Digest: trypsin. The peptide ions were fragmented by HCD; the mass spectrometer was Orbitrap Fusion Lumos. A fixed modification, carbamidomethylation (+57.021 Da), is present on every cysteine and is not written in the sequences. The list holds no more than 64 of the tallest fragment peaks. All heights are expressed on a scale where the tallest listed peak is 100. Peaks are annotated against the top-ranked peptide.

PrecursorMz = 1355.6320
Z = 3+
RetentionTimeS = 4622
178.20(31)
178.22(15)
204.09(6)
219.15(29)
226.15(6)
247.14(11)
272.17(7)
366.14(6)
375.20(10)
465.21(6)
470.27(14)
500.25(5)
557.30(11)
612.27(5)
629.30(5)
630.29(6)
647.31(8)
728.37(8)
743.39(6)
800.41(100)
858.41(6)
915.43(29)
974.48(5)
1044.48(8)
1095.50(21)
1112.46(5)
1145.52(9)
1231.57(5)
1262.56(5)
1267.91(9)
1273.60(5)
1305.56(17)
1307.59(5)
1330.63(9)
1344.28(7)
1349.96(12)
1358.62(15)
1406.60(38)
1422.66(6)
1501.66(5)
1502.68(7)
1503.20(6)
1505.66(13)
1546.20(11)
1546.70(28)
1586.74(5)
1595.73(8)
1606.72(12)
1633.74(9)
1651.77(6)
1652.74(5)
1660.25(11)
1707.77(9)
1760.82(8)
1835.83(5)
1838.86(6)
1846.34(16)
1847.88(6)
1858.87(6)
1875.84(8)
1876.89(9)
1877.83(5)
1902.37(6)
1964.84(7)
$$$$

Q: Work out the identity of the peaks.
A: y(2) = 272.17, y(4) = 470.27, y(5) = 557.30, y(6) = 743.39, y(7) = 800.41, y(8) = 915.43, y(9) = 1044.48, y(10) = 1145.52, y(11) = 1305.56, y(12) = 1406.60, y(13) = 1505.66, y(14) = 1606.72, y(15) = 1707.77, y(16) = 1835.83, y(17) = 1964.84, y(19)(2+) = 1095.50, y(25)(2+) = 1422.66, y(26)(2+) = 1502.68, y(27)(2+) = 1546.20, y(28)(2+) = 1595.73, y(29)(2+) = 1660.25, b(2) = 247.14, b(3) = 375.20, b(6) = 647.31, b(9) = 974.48, b(12) = 1358.62, b(17) = 1875.84, y(28)-H2O(2+) = 1586.74, b(6)-H2O = 629.30, b(6)-NH3 = 630.29, b(7)-H2O = 728.37, b(8)-NH3 = 858.41, b(17)-NH3 = 1858.87, b(30)-H2O(2+) = 1652.74, a(2) = 219.15, a(17) = 1847.88, precursor-NH3(3+) = 1349.96, PK internal = 226.15, y(27)(2+) iso1 = 1546.70

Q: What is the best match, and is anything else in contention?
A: FVQGNTVEVSCHPGYSLPKEQTTVTCTEN[+0.9840]GWSPTPR
Conf.: 99%